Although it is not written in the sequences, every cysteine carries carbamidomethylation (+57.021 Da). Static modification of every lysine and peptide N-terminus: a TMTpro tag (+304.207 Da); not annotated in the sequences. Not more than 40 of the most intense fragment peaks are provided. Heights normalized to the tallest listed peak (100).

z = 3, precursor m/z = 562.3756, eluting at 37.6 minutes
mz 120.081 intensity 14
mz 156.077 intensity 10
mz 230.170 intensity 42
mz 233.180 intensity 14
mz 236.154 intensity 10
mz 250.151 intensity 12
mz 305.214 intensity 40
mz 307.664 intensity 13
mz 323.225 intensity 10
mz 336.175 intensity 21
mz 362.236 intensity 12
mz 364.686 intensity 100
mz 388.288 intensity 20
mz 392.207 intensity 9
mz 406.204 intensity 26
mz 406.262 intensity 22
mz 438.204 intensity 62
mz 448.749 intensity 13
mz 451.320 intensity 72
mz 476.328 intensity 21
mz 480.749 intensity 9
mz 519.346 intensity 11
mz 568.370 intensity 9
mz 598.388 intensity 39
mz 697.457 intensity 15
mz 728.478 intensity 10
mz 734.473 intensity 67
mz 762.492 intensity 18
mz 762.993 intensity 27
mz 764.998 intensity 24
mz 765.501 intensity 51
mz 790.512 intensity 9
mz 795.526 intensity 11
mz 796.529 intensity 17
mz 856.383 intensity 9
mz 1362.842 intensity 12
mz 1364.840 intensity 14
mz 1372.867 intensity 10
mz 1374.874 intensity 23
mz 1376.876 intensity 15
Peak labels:
- 305.214: tag ion
- 406.262: b1+
- 451.320: y1+
- 476.328: b3++
- 519.346: b2+
- 568.370: b5++
- 734.473: y4+
First choice: TLKPSVK (prob. 95%)
Modified residues: only the fixed ones
Elemental formula: C59[13C]21H140N12[15N]6O19
Monoisotopic mass: 1684.1069 Da
Mass error: -1.1 ppm
Explained intensity: 26%
Bond coverage: 5 of 6
Protein: Serine racemase (Srr, Q76EQ0)
Residues: 199-205
Residues whose order the peaks leave open: P4-S5

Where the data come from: The sample analysed here came from Rattus norvegicus. The sample: material: whole brain. The digest was prepared with trypsin. The fragmentation method was HCD, and the measurements were made on Orbitrap Fusion.